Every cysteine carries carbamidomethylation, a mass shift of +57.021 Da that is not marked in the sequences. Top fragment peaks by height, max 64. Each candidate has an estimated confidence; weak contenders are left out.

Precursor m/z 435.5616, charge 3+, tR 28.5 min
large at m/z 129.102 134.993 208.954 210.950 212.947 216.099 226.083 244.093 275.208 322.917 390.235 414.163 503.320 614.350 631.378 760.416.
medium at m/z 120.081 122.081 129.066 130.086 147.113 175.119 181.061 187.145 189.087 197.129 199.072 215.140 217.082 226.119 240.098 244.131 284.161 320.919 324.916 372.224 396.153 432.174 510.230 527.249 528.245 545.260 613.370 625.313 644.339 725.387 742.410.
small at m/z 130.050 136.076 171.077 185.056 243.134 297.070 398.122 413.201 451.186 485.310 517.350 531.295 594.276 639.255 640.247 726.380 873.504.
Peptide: NESTIEQIDKK 99%
Modified residues: none
Elemental formula: C54H93N15O22
Error: +0.8 ppm
Backbone bonds with an ion: 8 of 10
Protein: Tyrosine-protein phosphatase non-receptor type 12 (PTPN12, Q05209)
Location: 419-429
Order not shown by the fragments: N1-E2, S3-T4
Ion assignments: 129.102 -> y_1-H2O, 130.086 -> y_1-NH3, 147.113 -> y_1, 171.077 -> int. ST-H2O, 187.145 -> int. TI-CO, 189.087 -> int. ST, 197.129 -> int. TI-H2O, 199.072 -> int. ES-H2O, 215.140 -> int. TI, 216.099 -> a_2, 217.082 -> int. ES, 226.083 -> b_2-H2O, 243.134 -> int. IE, 244.093 -> b_2, 244.131 -> int. DK, 275.208 -> y_2, 372.224 -> y_3-H2O, 390.235 -> y_3, 414.163 -> b_4-H2O, 432.174 -> b_4, 485.310 -> y_4-H2O, 503.320 -> y_4, 527.249 -> b_5-H2O, 531.295 -> y_9^2, 545.260 -> b_5, 613.370 -> y_5-H2O, 614.350 -> y_5-NH3, 631.378 -> y_5, 742.410 -> y_6-H2O, 760.416 -> y_6, 873.504 -> y_7

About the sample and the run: This one is from Homo sapiens. The peptides come from proteins digested with trypsin. Fragmentation: HCD.